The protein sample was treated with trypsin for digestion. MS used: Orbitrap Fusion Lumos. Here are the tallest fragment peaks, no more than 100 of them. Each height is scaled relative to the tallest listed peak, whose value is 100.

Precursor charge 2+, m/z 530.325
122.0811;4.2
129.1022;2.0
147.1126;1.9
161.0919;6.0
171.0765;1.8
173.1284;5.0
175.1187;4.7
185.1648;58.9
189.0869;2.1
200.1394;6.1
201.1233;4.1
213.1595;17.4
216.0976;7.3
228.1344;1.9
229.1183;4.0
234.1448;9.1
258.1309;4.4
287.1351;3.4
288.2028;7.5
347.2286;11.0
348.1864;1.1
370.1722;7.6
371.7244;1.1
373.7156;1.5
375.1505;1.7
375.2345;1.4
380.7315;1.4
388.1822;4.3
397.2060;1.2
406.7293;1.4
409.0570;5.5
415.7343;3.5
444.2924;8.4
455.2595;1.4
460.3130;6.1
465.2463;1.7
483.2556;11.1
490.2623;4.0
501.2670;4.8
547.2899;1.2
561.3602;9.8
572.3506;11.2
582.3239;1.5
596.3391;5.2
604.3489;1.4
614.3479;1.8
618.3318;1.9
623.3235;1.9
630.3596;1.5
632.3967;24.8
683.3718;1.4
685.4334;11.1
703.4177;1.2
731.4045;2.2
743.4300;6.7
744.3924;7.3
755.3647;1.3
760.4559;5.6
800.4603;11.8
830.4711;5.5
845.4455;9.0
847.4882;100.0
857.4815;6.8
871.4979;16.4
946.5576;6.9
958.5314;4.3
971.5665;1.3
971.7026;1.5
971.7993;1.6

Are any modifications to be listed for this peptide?
Nope.

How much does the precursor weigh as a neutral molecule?
That works out to 1058.635 Da: (m/z − 1.00728) × 2.

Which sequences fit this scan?
LVSQATILSK
Posterior probability: 99%

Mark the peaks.
y1-18 at 129.1022, y1 at 147.1126, int LS-28 at 173.1284, a2 at 185.1648, int LS at 201.1233, b2 at 213.1595, int SQ at 216.0976, y2 at 234.1448, int SQA at 287.1351, y3 at 347.2286, y7-18^2+ at 371.7244, y7^2+ at 380.7315, int SQAT at 388.1822, y8-17^2+ at 415.7343, y4 at 460.3130, y5 at 561.3602, b6-18 at 582.3239, y6 at 632.3967, y7-17 at 743.4300, y7 at 760.4559, y8 at 847.4882, y9 at 946.5576
Likely also present: TSADLQGVIR [z=2] - y1 at 175.1187, b2 at 189.0869, y2 at 288.2028, b4 at 375.1505, y4 at 444.2924, y5 at 572.3506, y6 at 685.4334, y7 at 800.4603, y8 at 871.4979, y9 at 958.5314